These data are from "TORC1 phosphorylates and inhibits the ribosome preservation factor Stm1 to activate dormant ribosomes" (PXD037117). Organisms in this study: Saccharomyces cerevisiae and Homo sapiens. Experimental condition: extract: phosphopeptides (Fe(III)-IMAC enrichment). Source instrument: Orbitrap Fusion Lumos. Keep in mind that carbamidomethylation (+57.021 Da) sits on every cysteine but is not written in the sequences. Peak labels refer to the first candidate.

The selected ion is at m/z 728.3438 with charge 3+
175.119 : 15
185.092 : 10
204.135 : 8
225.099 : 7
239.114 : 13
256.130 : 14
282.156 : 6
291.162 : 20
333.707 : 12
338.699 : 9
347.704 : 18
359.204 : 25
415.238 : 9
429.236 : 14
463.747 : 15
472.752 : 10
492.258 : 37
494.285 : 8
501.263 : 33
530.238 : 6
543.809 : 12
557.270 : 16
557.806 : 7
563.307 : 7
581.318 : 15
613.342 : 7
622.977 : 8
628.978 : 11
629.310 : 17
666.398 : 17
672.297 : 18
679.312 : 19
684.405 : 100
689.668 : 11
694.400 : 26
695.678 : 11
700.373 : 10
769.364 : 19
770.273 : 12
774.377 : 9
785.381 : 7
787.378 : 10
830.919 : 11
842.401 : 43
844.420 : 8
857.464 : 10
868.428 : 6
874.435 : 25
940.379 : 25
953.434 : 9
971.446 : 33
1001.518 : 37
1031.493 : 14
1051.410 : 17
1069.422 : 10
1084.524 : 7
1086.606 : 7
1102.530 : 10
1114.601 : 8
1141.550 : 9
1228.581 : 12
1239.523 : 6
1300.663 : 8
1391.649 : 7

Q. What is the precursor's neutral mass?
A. 2182.010 Da, i.e. (m/z − 1.00728) × 3.

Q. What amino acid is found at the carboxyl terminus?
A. Arginine, i.e. R.

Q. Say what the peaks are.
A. [(175.119, "y1"), (359.204, "y3"), (770.273, "y6"), (940.379, "y8"), (1069.422, "y9"), (1239.523, "y11"), (494.285, "b4"), (581.318, "b5"), (291.162, "b5(2+)"), (694.400, "b6"), (347.704, "b6(2+)"), (857.464, "b7"), (429.236, "b7(2+)"), (472.752, "b8(2+)"), (1001.518, "b9"), (501.263, "b9(2+)"), (1114.601, "b10"), (557.806, "b10(2+)"), (1300.663, "b12"), (557.270, "y5-H3PO4"), (672.297, "y6-H3PO4"), (785.381, "y7-H3PO4"), (842.401, "y8-H3PO4"), (971.446, "y9-H3PO4"), (1051.410, "y9-H2O"), (1084.524, "y10-H3PO4"), (1141.550, "y11-H3PO4"), (1228.581, "y12-H3PO4"), (1391.649, "y13-H3PO4"), (563.307, "b5-H2O"), (282.156, "b5-H2O(2+)"), (338.699, "b6-H2O(2+)"), (463.747, "b8-H2O(2+)"), (492.258, "b9-H2O(2+)"), (666.398, "a6"), (1086.606, "a10"), (695.678, "precursor-H3PO4(3+)"), (185.092, "internal PS"), (225.099, "internal SH")]

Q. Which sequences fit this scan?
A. RISHSLYSGIEGLDES(+79.97)PSR (prob. 98%)

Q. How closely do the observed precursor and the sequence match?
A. The m/z should be 728.3425 in theory, so the error is +1.8 ppm.

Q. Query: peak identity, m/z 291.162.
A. The signal at m/z 291.162 is annotated b5(2+): the first 5 residues (RISHS), charge 2+.

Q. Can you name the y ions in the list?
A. y1, y3, y6, y8, y9 and y11.

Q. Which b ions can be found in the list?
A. b4, b5, b6, b7, b8, b9, b10 and b12.